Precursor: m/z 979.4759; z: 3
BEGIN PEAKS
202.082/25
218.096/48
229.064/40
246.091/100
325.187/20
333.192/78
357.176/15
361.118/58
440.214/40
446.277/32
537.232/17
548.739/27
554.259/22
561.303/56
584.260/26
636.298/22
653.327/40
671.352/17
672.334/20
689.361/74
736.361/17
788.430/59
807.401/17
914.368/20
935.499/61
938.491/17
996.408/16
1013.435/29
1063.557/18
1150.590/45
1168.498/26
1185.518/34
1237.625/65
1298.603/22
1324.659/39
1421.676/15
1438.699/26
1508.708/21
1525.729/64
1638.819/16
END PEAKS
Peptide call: NMDPLNDNVTALLSNSSSQFVQDLWK
Chance of being right: 0.99
Molecular formula: C127H198N34O44S
Intensity explained: 90%
Bond coverage: 18 of 25
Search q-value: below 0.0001
From protein: Myosin heavy chain 11 (myh11a, A0A8C4HLP8)
Residues the ladder does not order: N1-M2, P4-N8, T10-A11, W25-K26
Fragment annotation: 246.09: b2, 333.19: y2, 689.36: y5, 1237.63: y10, 1525.73: y13, 935.50: y7, 788.43: y6, 361.12: b3, 561.30: y4, 218.10: a2, 1150.59: y9, 653.33: PLNDNV internal, 440.21: DPLN internal, 229.06: b2-NH3, 1324.66: y11, 1185.52: b11, 446.28: y3, 1013.44: b9, 1438.70: y12, 1168.50: b11-NH3, 202.08: SN internal, 1298.60: b12, 554.26: PLNDN internal, 1508.71: y13-NH3, 914.37: b8, 325.19: PLN internal, 672.33: y5-NH3, 1063.56: y8, 671.35: y5-H2O, 1638.82: y14, 996.41: b9-NH3, 1421.68: y12-NH3, 357.18: QDL internal

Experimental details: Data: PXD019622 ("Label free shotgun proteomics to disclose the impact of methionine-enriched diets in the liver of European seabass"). Sample: Dicentrarchus labrax. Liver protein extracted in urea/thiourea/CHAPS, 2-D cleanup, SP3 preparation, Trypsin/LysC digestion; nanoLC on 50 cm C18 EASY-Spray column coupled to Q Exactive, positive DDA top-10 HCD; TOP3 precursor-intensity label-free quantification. The sample: material: liver; time: 85 days of feeding. Digestion protease: trypsin. Spectra were acquired on Q Exactive.